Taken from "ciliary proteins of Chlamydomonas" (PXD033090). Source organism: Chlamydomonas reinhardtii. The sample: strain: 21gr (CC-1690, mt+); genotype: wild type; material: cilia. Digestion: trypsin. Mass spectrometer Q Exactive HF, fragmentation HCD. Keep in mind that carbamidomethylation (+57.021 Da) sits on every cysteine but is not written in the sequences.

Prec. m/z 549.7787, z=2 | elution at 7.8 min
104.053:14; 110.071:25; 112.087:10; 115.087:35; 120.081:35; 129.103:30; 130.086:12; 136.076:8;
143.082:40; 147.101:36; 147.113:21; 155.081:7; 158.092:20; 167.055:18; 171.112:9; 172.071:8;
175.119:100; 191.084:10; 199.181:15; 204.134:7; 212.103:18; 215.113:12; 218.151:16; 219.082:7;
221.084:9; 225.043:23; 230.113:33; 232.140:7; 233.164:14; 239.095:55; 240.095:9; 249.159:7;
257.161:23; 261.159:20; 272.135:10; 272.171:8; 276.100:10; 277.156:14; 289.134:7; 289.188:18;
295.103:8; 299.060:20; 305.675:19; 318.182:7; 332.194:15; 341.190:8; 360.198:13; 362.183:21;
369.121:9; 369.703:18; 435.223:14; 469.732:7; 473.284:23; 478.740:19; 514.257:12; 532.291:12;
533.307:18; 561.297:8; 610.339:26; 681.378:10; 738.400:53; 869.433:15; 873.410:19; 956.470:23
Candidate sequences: {"AASMGAHLNAR": 0.99}
Formula: C44H75N17O14S
Monoisotopic mass: 1097.5400 Da
Error: +2.6 ppm
Explained intensity: 48%
Backbone bonds with an ion: 9 of 10
Observed mass: 1097.543 Da
Ion assignments:
175.12  y(1)
738.40  y(7)
143.08  b(2)
115.09  a(2)
230.11  b(3)
610.34  y(5)
110.07  H immonium
473.28  y(4)
956.47  y(9)
158.09  y(1)-NH3
305.68  y(5)++
478.74  y(9)++
369.70  y(7)++
212.10  b(3)-H2O
869.43  y(8)
435.22  y(8)++
104.05  M immonium
360.20  y(3)
514.26  y(10)++
276.10  SMG internal
112.09  R-NH3 immonium
681.38  y(6)
341.19  y(6)++
469.73  y(9)-H2O++